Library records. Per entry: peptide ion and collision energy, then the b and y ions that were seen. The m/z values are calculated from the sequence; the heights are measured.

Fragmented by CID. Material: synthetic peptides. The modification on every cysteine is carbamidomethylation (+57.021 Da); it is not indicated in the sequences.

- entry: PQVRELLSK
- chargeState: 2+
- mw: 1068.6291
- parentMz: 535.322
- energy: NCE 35
m/z,Intensity [%],ion
226.119,12,b2+
234.145,29,y2+
241.148,1,b4++
295.181,1,y5++
305.669,2,b5++
325.187,3,b3+
347.229,10,y3+
362.211,8,b6++
373.232,1,y6++
418.753,9,b7++
460.313,16,y4+
462.269,10,b8++
481.288,8,b4+
486.795,8,y8++
589.356,4,y5+
610.331,18,b5+
723.415,26,b6+
745.457,7,y6+
836.499,100,b7+
844.525,22,y7+
923.531,40,b8+
972.584,4,y8+
$$$$

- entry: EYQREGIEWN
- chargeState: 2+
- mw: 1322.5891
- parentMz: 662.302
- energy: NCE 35
m/z,Intensity [%],ion
293.113,4,b2+
319.140,25,y2+
353.661,1,b5++
382.172,1,b6++
421.172,4,b3+
438.714,1,b7++
448.183,24,y3+
452.220,1,y7++
503.235,6,b8++
516.249,6,y8++
561.267,8,y4+
577.273,13,b4+
596.275,100,b9++
597.781,7,y9++
618.288,12,y5+
706.315,9,b5+
747.331,7,y6+
763.337,7,b6+
876.421,50,b7+
903.432,14,y7+
1005.464,49,b8+
1031.490,8,y8+
1191.543,5,b9+
1194.554,1,y9+
$$$$

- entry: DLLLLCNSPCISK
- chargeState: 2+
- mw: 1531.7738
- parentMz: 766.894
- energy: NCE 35
m/z,Intensity [%],ion
229.118,7,b2+
234.145,13,y2+
342.202,37,b3+
347.229,6,y3+
403.197,1,y7++
455.286,39,b4+
483.213,2,y8++
507.260,5,y4+
539.755,2,y9++
568.370,42,b5+
596.297,16,y10++
604.312,79,y5+
652.839,37,y11++
691.344,36,y6+
709.381,3,y12++
728.401,26,b6+
805.387,31,y7+
842.444,9,b7+
929.476,50,b8+
965.418,100,y8+
1026.529,2,b9+
1078.502,76,y9+
1186.559,9,b10+
1191.586,29,y10+
1299.644,51,b11+
1304.670,2,y11+
1386.676,11,b12+
$$$$

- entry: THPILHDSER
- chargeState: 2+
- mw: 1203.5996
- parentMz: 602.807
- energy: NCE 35
m/z,Intensity [%],ion
175.119,1,y1+
239.114,21,b2+
304.162,1,y2+
350.200,1,b6++
391.194,5,y3+
435.227,1,y7++
449.251,2,b4+
483.754,30,y8++
506.221,1,y4+
552.283,3,y9++
562.335,6,b5+
643.279,5,y5+
699.394,1,b6+
756.363,4,y6+
814.421,3,b7+
869.448,1,y7+
966.500,100,y8+
1030.495,2,b9+
$$$$

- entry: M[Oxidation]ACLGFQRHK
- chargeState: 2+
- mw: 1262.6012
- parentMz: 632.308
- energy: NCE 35
m/z,Intensity [%],ion
219.080,3,b2+
284.172,6,y2+
358.204,1,y5++
379.110,14,b3+
440.273,9,y3+
443.256,1,y7++
490.726,4,b8++
492.194,3,b4+
523.272,11,y8++
549.216,5,b5+
558.790,28,y9++
559.255,28,b9++
568.331,100,y4+
696.284,3,b6+
715.400,9,y5+
772.421,26,y6+
824.343,3,b7+
885.505,14,y7+
980.444,16,b8+
1045.536,5,y8+
1116.573,10,y9+
1117.503,16,b9+
$$$$

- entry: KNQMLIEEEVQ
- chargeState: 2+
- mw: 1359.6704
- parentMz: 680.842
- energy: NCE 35
m/z,Intensity [%],ion
243.145,1,b2+
246.145,1,y2+
308.168,1,b5++
364.710,1,b6++
371.204,7,b3+
375.187,2,y3+
429.231,1,b7++
502.244,4,b4+
504.230,2,y4+
558.274,2,b9++
607.808,100,b10++
615.328,6,b5+
633.273,3,y5+
728.412,1,b6+
746.357,1,y6+
857.455,2,b7+
859.441,7,y7+
986.498,12,b8+
990.481,6,y8+
1115.540,1,b9+
1118.540,3,y9+
1214.609,23,b10+
1232.583,3,y10+
$$$$

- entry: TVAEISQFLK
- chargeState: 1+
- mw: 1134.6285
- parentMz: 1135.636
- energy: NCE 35
m/z,Intensity [%],ion
401.203,17,b4+
407.265,26,y3+
514.287,17,b5+
535.324,25,y4+
601.319,13,b6+
622.356,100,y5+
729.378,25,b7+
735.440,79,y6+
864.483,30,y7+
876.446,69,b8+
935.520,64,y8+
989.530,43,b9+
1034.588,5,y9+
$$$$

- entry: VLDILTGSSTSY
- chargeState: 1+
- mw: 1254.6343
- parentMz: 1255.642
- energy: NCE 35
m/z,Intensity [%],ion
370.161,1,y3+
441.271,6,b4+
457.193,1,y4+
544.225,1,y5+
554.355,13,b5+
601.246,7,y6+
655.403,34,b6+
702.294,79,y7+
712.424,27,b7+
799.456,90,b8+
815.378,54,y8+
886.488,59,b9+
928.462,13,y9+
987.536,41,b10+
1043.489,8,y10+
1074.568,100,b11+
1156.573,1,y11+
$$$$

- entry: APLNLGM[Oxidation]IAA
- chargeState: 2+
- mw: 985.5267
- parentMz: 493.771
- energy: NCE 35
m/z,Intensity [%],ion
161.092,15,y2+
169.097,4,b2+
274.176,13,y3+
282.181,22,b3+
396.224,16,b4+
421.212,8,y4+
478.233,44,y5+
509.308,25,b5+
566.330,4,b6+
591.317,11,y6+
705.360,25,y7+
713.365,29,b7+
818.444,1,y8+
826.449,100,b8+
897.486,33,b9+
$$$$

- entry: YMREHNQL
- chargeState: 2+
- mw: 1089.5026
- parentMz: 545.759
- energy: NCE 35
m/z,Intensity [%],ion
260.160,4,y2+
295.111,1,b2+
359.160,1,b5++
374.203,7,y3+
398.707,5,y6++
416.182,16,b6++
451.212,5,b3+
464.227,5,y7++
480.211,100,b7++
511.262,6,y4+
580.255,5,b4+
640.305,2,y5+
717.314,27,b5+
796.406,7,y6+
831.357,16,b6+
927.447,1,y7+
959.415,1,b7+
$$$$

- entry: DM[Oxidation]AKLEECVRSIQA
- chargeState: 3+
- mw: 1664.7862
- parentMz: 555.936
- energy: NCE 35
m/z,Intensity [%],ion
218.114,4,y2+
263.070,3,b2+
288.147,1,b5++
331.198,1,y3+
334.107,2,b3+
337.203,1,y6++
352.668,1,b6++
417.189,5,b7++
417.219,5,y7++
418.230,3,y4+
462.202,3,b4+
481.740,3,y8++
497.204,19,b8++
546.261,17,y9++
546.739,17,b9++
574.331,6,y5+
575.286,2,b5+
602.803,2,y10++
624.789,13,b10++
666.851,2,y11++
668.305,6,b11++
673.399,6,y6+
702.369,14,y12++
704.328,3,b6+
724.847,46,b12++
788.877,100,b13++
833.371,4,b7+
833.430,4,y7+
962.472,1,y8+
993.402,1,b8+
1091.515,1,y9+
1092.470,1,b9+
$$$$

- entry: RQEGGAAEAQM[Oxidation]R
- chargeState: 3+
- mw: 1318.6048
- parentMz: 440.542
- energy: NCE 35
m/z,Intensity [%],ion
143.087,1,b2++
175.119,10,y1+
225.610,8,y3++
236.119,1,b4++
261.129,23,y4++
264.630,1,b5++
285.167,3,b2+
300.148,6,b6++
322.154,32,y2+
325.650,34,y5++
335.667,91,b7++
361.169,42,y6++
396.687,27,y7++
400.188,94,b8++
414.210,15,b3+
435.707,4,b9++
450.213,77,y3+
453.709,1,y9++
471.231,6,b4+
499.736,26,b10++
518.230,5,y10++
521.250,100,y4+
528.253,12,b5+
573.254,21,b11++
599.290,55,b6+
650.293,57,y5+
670.327,47,b7+
721.330,9,y6+
799.369,20,b8+
870.406,3,b9+
$$$$